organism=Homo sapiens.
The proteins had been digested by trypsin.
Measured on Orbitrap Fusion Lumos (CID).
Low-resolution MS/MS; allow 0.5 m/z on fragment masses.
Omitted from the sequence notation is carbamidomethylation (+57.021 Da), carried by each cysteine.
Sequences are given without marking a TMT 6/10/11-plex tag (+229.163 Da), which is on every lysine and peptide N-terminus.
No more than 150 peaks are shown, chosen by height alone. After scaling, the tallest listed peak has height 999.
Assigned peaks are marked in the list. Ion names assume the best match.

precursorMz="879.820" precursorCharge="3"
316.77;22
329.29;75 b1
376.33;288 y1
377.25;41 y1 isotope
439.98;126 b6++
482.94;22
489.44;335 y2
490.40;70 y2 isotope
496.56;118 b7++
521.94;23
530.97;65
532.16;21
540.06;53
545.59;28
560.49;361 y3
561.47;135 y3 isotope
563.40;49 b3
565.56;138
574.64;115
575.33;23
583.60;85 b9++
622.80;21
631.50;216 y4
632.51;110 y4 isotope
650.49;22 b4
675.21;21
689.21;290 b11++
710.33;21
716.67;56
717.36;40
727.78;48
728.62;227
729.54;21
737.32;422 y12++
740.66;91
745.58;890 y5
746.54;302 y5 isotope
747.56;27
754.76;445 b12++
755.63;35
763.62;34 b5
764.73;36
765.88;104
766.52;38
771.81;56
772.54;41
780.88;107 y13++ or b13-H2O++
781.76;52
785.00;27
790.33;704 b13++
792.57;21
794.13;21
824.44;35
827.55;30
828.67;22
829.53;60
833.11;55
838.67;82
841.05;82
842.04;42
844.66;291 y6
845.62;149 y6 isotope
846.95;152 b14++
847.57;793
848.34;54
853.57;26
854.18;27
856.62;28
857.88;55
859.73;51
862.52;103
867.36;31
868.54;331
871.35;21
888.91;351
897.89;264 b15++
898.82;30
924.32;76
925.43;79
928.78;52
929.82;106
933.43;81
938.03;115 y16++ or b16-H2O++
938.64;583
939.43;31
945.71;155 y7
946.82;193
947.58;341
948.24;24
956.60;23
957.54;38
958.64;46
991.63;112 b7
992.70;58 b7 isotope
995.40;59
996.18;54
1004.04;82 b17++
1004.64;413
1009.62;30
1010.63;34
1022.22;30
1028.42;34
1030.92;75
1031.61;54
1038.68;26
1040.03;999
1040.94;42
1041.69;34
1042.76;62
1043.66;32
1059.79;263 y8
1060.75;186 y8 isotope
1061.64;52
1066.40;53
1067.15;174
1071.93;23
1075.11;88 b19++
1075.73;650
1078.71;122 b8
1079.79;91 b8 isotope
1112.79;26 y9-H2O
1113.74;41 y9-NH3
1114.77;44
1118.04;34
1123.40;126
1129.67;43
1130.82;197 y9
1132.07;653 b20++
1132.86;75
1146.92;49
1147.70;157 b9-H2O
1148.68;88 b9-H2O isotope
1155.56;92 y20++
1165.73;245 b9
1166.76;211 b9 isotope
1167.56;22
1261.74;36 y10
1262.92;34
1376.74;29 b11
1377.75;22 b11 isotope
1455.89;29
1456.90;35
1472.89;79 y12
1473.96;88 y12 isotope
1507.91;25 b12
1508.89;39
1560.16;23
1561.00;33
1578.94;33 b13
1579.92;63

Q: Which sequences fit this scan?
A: {"VPHSLDLSSPNMANTVNAALK": 0.99}

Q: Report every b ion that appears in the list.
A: b1, b3, b4, b5, b6, b7, b8, b9, b11, b12, b13, b14, b15, b17, b19 and b20.

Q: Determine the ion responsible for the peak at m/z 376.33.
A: m/z 376.33 is due to y1, that is, the last residue (K), charge 1+.